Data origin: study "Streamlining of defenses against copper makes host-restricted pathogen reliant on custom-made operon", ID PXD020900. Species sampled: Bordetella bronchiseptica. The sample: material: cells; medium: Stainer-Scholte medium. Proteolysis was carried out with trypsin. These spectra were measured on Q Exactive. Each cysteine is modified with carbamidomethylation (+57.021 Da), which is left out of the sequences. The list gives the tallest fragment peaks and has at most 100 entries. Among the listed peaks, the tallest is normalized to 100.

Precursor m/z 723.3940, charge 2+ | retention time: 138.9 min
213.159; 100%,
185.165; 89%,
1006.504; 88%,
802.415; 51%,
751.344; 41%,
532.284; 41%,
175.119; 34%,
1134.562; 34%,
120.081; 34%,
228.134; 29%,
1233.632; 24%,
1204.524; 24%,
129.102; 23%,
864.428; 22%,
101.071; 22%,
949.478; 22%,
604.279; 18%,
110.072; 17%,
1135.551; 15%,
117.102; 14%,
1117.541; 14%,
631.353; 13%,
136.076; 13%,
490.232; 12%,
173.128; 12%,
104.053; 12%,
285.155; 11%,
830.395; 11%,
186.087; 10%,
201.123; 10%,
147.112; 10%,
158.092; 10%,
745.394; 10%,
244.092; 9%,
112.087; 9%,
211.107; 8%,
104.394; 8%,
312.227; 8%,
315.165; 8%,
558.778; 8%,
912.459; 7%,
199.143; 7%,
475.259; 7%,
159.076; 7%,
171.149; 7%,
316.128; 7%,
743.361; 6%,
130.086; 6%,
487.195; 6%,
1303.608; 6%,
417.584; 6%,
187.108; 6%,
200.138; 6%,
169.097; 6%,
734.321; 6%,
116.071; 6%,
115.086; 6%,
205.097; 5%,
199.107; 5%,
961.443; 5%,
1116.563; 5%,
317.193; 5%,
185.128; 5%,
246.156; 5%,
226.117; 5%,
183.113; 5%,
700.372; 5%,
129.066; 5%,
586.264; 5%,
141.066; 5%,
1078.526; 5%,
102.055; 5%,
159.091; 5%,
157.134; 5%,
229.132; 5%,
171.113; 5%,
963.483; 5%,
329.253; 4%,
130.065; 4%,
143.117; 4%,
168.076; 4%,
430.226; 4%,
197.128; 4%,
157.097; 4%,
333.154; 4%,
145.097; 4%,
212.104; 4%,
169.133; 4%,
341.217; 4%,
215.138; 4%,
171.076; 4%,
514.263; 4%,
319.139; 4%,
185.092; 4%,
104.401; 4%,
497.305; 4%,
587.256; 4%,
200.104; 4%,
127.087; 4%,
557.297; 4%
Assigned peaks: {"213.159": "b_2", "185.165": "a_2", "1006.504": "y_11", "802.415": "y_9", "532.284": "y_6", "175.119": "y_1", "1134.562": "y_12", "120.081": "imm F", "228.134": "internal VQ", "1233.632": "y_13", "129.102": "internal VG-CO", "101.071": "imm Q", "949.478": "y_10", "1117.541": "y_12-NH3", "631.353": "y_7", "285.155": "internal VQG", "186.087": "internal QG", "158.092": "y_1-NH3", "745.394": "y_8", "112.087": "imm R-NH3", "312.227": "b_3", "315.165": "internal VGGT", "558.778": "y_12-H2O^2", "199.143": "internal VV", "475.259": "y_5", "159.076": "internal GT", "171.149": "internal VV-CO", "200.138": "internal VQ-CO", "205.097": "internal GF", "1116.563": "y_12-H2O", "317.193": "y_3", "246.156": "y_2", "141.066": "internal GT-H2O", "229.132": "y_2-NH3", "157.097": "internal VG", "333.154": "internal QGF", "319.139": "internal FGN", "497.305": "b_5"}
Top hit: IVVQGFGNVGGTAAR (99%)
Mods: none; Matched intensity: 62%; Bonds covered: 12 of 14; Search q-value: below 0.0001; Precursor neutral mass: 1444.773 Da; Residues whose order the peaks leave open: I1-V2, G11-T12